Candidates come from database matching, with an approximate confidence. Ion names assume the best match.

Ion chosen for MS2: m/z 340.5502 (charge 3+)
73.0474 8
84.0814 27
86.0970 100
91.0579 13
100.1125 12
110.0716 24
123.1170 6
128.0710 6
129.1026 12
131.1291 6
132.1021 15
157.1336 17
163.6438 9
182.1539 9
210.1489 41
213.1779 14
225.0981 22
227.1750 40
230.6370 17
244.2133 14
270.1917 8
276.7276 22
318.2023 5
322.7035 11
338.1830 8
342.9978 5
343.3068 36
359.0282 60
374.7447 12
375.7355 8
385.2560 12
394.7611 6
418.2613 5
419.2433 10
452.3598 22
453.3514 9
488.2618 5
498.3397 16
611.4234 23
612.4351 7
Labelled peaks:
132.1021  y(1) +L
385.2560  y(3) +PR
498.3397  y(4) +L
611.4234  y(5) +L
374.7447  y(6)^2 +H
418.2613  y(7)^2 +S
270.1917  y(2)-18
157.1336  a(2)
338.1830  internal LSH
86.0970  immonium L/I
110.0716  immonium H
Peptide candidates:
- ALSHLLPRL: 0.99
Modified residues: none; Monoisotopic mass: 1018.6287 Da; Mass error: +0.0 ppm; Explained intensity: 35%; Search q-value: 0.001

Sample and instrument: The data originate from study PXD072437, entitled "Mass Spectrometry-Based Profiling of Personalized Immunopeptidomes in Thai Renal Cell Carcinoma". Sample organism: Homo sapiens. The sample: material: kidney tumour tissue; clinical group: renal cell carcinoma; extract: HLA class I immunopeptides (W6/32 immunoprecipitation); fraction: 6. No enzymatic digestion preceded the measurement of these peptides. Data were collected on Q Exactive HF.